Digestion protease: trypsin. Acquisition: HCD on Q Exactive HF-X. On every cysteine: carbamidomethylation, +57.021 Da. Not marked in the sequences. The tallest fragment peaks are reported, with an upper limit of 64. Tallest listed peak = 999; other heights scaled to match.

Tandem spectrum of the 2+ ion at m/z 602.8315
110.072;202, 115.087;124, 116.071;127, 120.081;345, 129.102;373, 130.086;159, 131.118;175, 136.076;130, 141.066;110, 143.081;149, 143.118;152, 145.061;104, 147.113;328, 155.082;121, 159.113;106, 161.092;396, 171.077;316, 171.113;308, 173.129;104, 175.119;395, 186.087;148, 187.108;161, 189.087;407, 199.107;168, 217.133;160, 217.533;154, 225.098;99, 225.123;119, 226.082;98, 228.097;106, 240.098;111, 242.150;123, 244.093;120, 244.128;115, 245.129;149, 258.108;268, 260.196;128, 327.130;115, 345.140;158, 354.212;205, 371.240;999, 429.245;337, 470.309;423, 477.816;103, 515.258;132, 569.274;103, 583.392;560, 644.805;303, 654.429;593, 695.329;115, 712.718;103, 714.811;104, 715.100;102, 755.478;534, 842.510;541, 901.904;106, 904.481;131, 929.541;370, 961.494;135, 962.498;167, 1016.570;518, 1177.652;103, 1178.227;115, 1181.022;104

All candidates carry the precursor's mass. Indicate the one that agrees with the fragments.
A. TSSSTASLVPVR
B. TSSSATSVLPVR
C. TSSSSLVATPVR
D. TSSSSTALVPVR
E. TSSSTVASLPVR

D (TSSSSTALVPVR).

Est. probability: 0.99
Fragment annotation: 161.092: a2 | 171.077: b2-H2O | 175.119: y1 | 189.087: b2 | 258.108: b3-H2O | 345.140: b4-H2O | 354.212: y3-NH3 | 371.240: y3 | 470.309: y4 | 583.392: y5 | 654.429: y6 | 755.478: y7 | 842.510: y8 | 929.541: y9 | 1016.570: y10